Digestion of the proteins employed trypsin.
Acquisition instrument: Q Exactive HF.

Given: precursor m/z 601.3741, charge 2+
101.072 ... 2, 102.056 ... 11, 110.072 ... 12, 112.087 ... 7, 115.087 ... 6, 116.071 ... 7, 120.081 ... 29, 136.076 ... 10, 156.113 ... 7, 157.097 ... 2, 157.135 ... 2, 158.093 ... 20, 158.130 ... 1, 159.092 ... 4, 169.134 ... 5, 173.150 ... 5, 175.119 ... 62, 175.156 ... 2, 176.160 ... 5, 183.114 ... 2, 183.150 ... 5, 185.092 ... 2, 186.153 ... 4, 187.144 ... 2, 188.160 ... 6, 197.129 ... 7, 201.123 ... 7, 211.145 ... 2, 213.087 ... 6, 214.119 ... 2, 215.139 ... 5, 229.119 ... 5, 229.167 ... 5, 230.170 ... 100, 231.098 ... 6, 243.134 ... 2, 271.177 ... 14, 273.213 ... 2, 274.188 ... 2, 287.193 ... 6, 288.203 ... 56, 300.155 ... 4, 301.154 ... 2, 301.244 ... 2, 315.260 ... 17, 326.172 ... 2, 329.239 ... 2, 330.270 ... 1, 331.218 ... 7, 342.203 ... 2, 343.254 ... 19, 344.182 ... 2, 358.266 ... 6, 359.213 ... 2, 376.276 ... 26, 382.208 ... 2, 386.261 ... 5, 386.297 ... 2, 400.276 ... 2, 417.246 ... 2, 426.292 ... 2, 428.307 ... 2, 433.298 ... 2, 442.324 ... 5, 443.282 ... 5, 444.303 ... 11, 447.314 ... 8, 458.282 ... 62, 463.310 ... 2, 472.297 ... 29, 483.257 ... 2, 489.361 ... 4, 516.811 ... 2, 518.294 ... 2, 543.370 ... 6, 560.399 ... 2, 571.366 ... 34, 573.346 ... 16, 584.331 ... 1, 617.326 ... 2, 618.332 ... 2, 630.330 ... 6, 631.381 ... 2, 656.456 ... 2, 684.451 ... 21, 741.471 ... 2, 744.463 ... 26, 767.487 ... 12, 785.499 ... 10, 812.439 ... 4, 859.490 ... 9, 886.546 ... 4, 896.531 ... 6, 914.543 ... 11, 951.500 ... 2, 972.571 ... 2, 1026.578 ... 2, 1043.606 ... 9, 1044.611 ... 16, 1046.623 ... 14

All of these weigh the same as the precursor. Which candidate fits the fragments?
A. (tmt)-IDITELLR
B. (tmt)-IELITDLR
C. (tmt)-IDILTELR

It's C: (tmt)-IDILTELR. Tally of matched b and y ions: 9 for A, 6 for B and 13 for C.

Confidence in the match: near certain
Annotated peaks: 102.056 is immonium E, 112.087 is immonium R-NH3, 158.093 is y1-NH3+, 175.119 is y1+, 187.144 is internal LT-CO, 197.129 is internal LT-H2O, 201.123 is internal DI-CO, 213.087 is internal TE-H2O, 215.139 is internal LT, 229.119 is internal DI, 230.170 is intact tag, 231.098 is internal TE, 243.134 is internal EL, 271.177 is y2-NH3+, 288.203 is y2+, 315.260 is a1+, 326.172 is internal LTE-H2O, 342.203 is internal DIL, 343.254 is b1+, 344.182 is internal LTE, 417.246 is y3+, 458.282 is b2+, 518.294 is y4+, 543.370 is a3+, 571.366 is b3+, 631.381 is y5+, 656.456 is a4+, 684.451 is b4+, 744.463 is y6+, 767.487 is b5-H2O+, 785.499 is b5+, 859.490 is y7+, 886.546 is a6+, 896.531 is b6-H2O+, 914.543 is b6+